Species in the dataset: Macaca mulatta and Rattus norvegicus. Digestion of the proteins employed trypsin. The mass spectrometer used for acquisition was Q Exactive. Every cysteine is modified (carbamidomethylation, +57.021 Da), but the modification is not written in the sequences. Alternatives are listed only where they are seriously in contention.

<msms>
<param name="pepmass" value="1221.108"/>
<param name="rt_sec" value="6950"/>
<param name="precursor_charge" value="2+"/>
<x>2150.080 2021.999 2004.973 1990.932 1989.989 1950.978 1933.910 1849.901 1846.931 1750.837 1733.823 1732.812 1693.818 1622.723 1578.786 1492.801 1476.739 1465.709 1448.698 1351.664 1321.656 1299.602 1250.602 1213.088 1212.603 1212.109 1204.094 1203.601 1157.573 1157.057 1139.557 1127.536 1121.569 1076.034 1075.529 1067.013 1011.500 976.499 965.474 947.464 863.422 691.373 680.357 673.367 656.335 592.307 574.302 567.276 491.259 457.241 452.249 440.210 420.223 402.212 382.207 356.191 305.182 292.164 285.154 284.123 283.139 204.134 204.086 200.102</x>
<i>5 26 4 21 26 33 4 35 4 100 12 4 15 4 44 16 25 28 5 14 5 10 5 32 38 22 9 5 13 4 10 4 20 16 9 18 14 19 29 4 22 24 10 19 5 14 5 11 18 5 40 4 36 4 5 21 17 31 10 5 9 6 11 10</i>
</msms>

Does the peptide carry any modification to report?
Nope.

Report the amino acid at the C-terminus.
Lysine, written K.

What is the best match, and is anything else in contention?
- YKQATVGDINTERPGMLDFTGK 0.99

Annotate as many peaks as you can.
  1750.837 y16
  1578.786 y14
  452.249 y4
  1212.603 precursor-17^2+
  420.223 b3
  1849.901 y17
  292.164 b2
  965.474 y9
  1465.709 y13
  2021.999 y19
  1476.739 b13
  691.373 b6
  1212.109 precursor-18^2+
  863.422 b8
  1121.569 y10
  673.367 b6-18
  976.499 b9
  491.259 b4
  1067.013 y20-17^2+
  305.182 y3
  1076.034 y20^2+ isotope
  1693.818 y15
  592.307 b5
  1351.664 y12
  1011.500 y19^2+
  1733.823 y16-17
  567.276 y5
  680.357 y6
  200.102 internal QA
  1075.529 y20^2+
  204.134 y2
  574.302 b5-18
  402.212 b3-18
  1732.812 y16-18
  947.464 y9-18
  2004.973 y19-17
  1933.910 y18-17